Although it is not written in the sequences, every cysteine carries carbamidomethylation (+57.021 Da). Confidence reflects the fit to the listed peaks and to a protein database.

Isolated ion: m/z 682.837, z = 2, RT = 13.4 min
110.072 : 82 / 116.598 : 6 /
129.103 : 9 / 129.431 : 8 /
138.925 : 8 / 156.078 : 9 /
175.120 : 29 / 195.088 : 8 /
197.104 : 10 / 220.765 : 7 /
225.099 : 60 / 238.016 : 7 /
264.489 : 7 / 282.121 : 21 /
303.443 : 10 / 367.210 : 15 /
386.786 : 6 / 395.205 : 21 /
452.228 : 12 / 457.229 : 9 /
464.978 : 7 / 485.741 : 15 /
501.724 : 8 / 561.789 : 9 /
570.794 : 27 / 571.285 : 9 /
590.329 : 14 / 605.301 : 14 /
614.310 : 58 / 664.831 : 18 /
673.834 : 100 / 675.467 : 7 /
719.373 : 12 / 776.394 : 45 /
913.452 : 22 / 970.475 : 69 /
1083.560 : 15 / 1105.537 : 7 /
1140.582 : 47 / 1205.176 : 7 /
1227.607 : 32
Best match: HSGIGHGQ[+0.9840]ASSAVR
Match confidence: 0.99
Calculated monoisotopic mass: 1363.6593 Da
Backbone bonds with an ion: 9 of 13
From protein: Filaggrin (FLG, P20930)
Taxon: Homo sapiens
Labelled peaks: 110.07 (imm H) | 175.12 (y1+) | 195.09 (internal-GH) | 197.10 (a2+) | 225.10 (b2+) | 282.12 (b3+) | 367.21 (a4+) | 395.21 (b4+) | 452.23 (b5+) | 457.23 (y9++) | 485.74 (y10++) | 501.72 (b11-H2O++) | 561.79 (y12-H2O++) | 570.79 (y12++) | 590.33 (y6+) | 605.30 (y13-H2O++) | 614.31 (y13++) | 673.83 (precursor-H2O++) | 719.37 (y7+) | 776.39 (y8+) | 913.45 (y9+) | 970.48 (y10+) | 1083.56 (y11+) | 1140.58 (y12+) | 1227.61 (y13+)

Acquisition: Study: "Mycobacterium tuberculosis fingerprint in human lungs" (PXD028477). Species in the dataset: Homo sapiens and Mycobacterium tuberculosis H37Rv. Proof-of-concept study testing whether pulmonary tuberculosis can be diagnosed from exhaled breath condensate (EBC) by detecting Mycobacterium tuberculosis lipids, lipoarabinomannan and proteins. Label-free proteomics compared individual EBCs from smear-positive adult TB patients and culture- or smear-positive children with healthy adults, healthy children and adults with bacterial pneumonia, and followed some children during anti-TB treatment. Experimental condition: material: exhaled breath condensate; extract: total protein, trypsin digest. The proteins underwent trypsin digestion. Run on Q Exactive HF-X.